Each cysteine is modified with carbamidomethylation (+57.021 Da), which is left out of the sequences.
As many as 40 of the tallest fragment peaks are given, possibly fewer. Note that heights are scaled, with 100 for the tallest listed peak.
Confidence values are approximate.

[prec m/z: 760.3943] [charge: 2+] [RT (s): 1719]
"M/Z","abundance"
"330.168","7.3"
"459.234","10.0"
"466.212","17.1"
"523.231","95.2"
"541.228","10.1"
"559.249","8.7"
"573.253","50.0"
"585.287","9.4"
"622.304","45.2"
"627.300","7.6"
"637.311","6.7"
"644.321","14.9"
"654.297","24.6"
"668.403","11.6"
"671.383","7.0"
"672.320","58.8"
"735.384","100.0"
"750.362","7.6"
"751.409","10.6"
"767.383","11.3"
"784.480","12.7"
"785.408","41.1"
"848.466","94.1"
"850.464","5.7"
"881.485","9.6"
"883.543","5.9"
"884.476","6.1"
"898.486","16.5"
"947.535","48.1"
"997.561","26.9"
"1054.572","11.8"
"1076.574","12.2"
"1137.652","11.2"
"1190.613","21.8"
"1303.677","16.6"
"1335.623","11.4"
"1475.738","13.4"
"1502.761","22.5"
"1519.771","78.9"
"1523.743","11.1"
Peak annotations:
- 735.38: y7
- 523.23: y5
- 848.47: y8
- 672.32: b6
- 573.25: b5
- 947.54: y9
- 622.30: y6
- 785.41: b7
- 997.56: b9
- 1190.61: y11
- 466.21: y4
- 898.49: b8
- 1076.57: y10
- 1054.57: b10
- 767.38: b7-H2O
- 459.23: y5-CH4SO
- 330.17: b3
- 671.38: y7-CH4SO
- 883.54: y9-CH4SO
Candidates, best first:
1. SEINEVILVGGM[+15.9949]SR, very strong, 99%
Bond coverage: 8 of 13
Precursor neutral mass: 1518.774 Da

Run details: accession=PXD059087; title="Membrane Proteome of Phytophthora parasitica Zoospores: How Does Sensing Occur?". The specimen is from Phytophthora nicotianae. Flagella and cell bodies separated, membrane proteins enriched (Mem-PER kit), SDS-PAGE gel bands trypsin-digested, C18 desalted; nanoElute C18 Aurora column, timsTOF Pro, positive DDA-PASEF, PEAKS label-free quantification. Experimental condition: material: zoospore cell body membrane fraction; time: zoospore stage; medium: V8 liquid medium, then 2% water agar for 7 days, zoospores released in water; extract: membrane-enriched (Mem-PER), SDS-PAGE gel band in-gel tryptic digest. Protease for the digest: trypsin. Instrument for these spectra: timsTOF Pro.